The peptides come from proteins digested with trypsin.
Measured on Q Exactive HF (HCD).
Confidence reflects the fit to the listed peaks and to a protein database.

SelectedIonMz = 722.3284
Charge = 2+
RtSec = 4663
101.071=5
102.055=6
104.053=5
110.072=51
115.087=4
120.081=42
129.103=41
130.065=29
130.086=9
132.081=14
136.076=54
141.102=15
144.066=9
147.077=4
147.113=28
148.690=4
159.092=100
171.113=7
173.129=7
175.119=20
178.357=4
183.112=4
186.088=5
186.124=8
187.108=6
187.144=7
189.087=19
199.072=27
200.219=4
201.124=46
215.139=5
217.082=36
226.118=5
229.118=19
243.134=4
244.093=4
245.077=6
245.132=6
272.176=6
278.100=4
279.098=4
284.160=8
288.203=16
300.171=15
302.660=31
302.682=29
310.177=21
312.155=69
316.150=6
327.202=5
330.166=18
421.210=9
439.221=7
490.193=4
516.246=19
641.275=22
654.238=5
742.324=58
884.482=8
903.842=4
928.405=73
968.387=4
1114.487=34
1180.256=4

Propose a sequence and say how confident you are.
{"N(+0.98)TIWWTSDEYK": 0.98}

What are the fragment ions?
imm(W) (159.092), y7 (928.405), b3-H2O (312.155), y6 (742.324), imm(Y) (136.076), y1-H2O (129.103), b2 (217.082), y8 (1114.487), y1 (147.113), b2-H2O (199.072), y5 (641.275), y2 (310.177), b4 (516.246), a2 (189.087), b3 (330.166), internal IW (300.171), y3-H2O (421.210), y1-NH3 (130.086), internal TI-CO (187.144), y3 (439.221), internal DE (245.077), imm(E) (102.055), internal IW-CO (272.176), internal TI (215.139), internal WTSD (490.193)